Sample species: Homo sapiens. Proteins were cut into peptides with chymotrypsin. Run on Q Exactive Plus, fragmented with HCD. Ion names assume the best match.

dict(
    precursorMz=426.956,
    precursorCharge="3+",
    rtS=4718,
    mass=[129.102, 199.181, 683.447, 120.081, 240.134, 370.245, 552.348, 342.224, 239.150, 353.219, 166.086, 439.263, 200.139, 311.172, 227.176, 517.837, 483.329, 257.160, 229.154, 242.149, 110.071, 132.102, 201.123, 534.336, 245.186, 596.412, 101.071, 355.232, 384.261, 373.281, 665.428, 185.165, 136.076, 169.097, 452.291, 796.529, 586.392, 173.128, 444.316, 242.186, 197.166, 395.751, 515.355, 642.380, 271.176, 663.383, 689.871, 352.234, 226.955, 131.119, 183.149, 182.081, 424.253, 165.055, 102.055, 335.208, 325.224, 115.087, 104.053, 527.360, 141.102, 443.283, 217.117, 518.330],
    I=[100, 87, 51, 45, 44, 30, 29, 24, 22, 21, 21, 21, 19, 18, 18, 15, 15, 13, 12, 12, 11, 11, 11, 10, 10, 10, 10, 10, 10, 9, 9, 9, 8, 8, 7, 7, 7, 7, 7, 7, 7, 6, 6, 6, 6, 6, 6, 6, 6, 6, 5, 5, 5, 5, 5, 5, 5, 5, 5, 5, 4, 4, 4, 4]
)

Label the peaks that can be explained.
{"132.102": "y1", "245.186": "y2", "373.281": "y3", "444.316": "y4", "515.355": "y5", "586.392": "y6", "683.447": "y7", "342.224": "y7++", "796.529": "y8", "227.176": "b2", "355.232": "b3", "483.329": "b4", "596.412": "b5", "517.837": "b10++", "518.330": "y10-NH3++", "199.181": "a2", "240.134": "internal PAA", "271.176": "internal AAK", "311.172": "internal PAAA", "353.219": "internal IPAA", "370.245": "internal IQK", "384.261": "internal AAKL", "439.263": "internal PAAAK", "552.348": "internal PAAAKL", "101.071": "Imm-Q"}

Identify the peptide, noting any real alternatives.
1. LIQKIPAAAKLL	0.99

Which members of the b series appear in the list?
b2, b3, b4, b5 and b10.

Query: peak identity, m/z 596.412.
That peak, m/z 596.412, is b5: the first 5 residues (LIQKI), charge 1+.

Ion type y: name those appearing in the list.
y1, y2, y3, y4, y5, y6, y7 and y8.